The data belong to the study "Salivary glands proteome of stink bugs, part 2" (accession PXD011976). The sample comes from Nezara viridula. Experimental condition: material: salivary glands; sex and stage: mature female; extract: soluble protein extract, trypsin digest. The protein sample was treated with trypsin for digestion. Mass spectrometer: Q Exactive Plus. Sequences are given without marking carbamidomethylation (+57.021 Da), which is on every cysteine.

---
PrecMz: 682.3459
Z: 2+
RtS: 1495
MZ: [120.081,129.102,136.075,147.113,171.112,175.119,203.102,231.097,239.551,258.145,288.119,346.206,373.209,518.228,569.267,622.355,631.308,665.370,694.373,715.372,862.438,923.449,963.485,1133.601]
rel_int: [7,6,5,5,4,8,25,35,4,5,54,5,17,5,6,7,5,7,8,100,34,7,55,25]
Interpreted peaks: 147.113 = y1, 346.206 = y3, 715.372 = y7, 862.438 = y8, 963.485 = y9, 1133.601 = y11, 231.097 = b2, 288.119 = b3, 129.102 = y1-H2O, 258.145 = y2-NH3, 631.308 = b6-H2O, 203.102 = a2, 171.112 = int GI, 569.267 = int PSGQAQ, 120.081 = F immonium
ID: TEGITFPSGQAQK
How sure: 0.99
Chemical formula: C59H94N16O21
Theoretical neutral mass: 1362.6779 Da
Error: -0.5 ppm
Matched intensity: 85%
Observed mass: 1362.677 Da